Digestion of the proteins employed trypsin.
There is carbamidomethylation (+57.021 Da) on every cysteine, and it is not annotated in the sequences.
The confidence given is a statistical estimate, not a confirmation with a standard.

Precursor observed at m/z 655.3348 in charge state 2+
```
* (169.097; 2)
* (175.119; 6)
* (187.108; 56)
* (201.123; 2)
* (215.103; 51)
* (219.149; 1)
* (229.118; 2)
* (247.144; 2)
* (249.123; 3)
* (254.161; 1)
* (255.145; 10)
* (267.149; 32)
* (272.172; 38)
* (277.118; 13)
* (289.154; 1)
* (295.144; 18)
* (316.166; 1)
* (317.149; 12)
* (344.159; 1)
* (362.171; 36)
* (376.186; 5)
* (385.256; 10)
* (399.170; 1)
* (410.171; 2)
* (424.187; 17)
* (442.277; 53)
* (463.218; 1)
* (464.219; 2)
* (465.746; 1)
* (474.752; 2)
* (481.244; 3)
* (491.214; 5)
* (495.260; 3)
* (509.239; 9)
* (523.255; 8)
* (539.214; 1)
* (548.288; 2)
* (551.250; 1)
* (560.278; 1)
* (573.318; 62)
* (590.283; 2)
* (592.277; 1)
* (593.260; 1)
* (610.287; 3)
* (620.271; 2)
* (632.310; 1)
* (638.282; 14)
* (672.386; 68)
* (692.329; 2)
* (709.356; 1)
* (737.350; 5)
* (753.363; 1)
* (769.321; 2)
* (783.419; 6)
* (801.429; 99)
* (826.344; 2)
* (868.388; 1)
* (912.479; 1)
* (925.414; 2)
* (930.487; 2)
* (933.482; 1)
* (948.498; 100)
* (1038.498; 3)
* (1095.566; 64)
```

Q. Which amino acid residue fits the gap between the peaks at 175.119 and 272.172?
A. The residue mass of proline (P) is 97.053, which matches the gap of 97.053.

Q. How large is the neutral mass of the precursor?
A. 1308.655 Da [(m/z − 1.00728) × 2].

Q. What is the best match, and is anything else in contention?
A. {"DVFFEVMGLPR": "confident"}

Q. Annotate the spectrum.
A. y1+ at 175.119; a2+ at 187.108; internal EV-CO at 201.123; b2+ at 215.103; internal VF-CO at 219.149; internal EV at 229.118; internal VF at 247.144; internal FE-CO at 249.123; y2-H2O+ at 254.161; y2-NH3+ at 255.145; internal FF-CO at 267.149; y2+ at 272.172; internal FE at 277.118; internal FF at 295.144; b3-H2O+ at 344.159; b3+ at 362.171; internal FEV at 376.186; y3+ at 385.256; internal FFE at 424.187; y4+ at 442.277; y8-H2O++ at 465.746; y8++ at 474.752; a4+ at 481.244; b4+ at 509.239; internal VFFE at 523.255; y9++ at 548.288; y5+ at 573.318; a5+ at 610.287; b5-H2O+ at 620.271; b5+ at 638.282; y6+ at 672.386; a6+ at 709.356; b6+ at 737.350; y7-H2O+ at 783.419; y7+ at 801.429; b7+ at 868.388; b8+ at 925.414; y8-H2O+ at 930.487; y8+ at 948.498; b9+ at 1038.498; y9+ at 1095.566

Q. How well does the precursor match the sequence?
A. The calculated value is m/z 655.3341, and the resulting error is +1.1 ppm.

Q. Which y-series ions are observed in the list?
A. y1, y2, y3, y4, y5, y6, y7, y8 and y9.

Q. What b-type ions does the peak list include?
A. b2, b3, b4, b5, b6, b7, b8 and b9.